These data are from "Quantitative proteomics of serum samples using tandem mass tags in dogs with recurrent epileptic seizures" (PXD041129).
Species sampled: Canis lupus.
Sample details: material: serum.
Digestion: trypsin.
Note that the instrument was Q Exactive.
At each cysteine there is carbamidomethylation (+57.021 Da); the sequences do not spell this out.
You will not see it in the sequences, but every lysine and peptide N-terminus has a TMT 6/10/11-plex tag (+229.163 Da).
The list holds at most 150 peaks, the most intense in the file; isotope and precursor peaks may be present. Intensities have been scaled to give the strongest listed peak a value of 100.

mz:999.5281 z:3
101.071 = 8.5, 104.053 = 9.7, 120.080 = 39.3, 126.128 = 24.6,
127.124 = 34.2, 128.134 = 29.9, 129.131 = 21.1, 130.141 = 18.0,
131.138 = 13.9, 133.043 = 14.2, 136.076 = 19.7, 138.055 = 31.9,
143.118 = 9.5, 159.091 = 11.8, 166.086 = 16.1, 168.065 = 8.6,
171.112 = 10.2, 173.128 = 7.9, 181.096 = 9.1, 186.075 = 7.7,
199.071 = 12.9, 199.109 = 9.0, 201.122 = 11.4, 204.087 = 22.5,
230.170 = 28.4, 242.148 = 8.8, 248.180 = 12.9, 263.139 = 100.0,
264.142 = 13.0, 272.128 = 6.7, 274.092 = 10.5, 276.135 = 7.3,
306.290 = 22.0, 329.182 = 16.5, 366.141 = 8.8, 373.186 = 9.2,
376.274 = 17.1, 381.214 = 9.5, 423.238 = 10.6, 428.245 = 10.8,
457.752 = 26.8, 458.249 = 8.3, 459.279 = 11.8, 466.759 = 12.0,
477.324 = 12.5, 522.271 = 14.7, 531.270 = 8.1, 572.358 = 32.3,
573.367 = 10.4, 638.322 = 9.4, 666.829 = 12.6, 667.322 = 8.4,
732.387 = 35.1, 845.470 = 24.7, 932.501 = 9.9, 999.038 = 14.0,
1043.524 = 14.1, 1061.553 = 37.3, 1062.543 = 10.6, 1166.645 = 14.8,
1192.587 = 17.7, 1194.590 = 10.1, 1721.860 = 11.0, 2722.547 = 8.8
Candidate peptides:
1. ASALCLSEMTGLGLSPTISLQVFQPF - fairly high
Modified residues: only the fixed ones
Formula: C132[13C]4H219N30[15N]O40S2
Monoisotopic mass: 2995.5602 Da
Precursor mass error: +0.8 ppm
Matched intensity: 55%
Cleavages seen: 9 of 25
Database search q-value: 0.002
Neutral mass: 2995.562 Da
Termini: one end was not made by the enzyme
What each peak is: y2 263.139 | Imm-F 120.080 | b8 1061.553 | b5 732.387 | reporter ion 127.124 | b4 572.358 | reporter ion 128.134 | whole tag 230.170 | b6 845.470 | reporter ion 126.128 | reporter ion 129.131 | reporter ion 130.141 | b9 1192.587 | int SLQ 329.182 | y1 166.086 | Imm-C(cam) 133.043 | b8-H2O 1043.524 | reporter ion 131.138 | y2 isotope 264.142 | b3 459.279 | b4 isotope 573.367 | b7 932.501 | Imm-M 104.053 | y3-H2O 373.186 | Imm-Q 101.071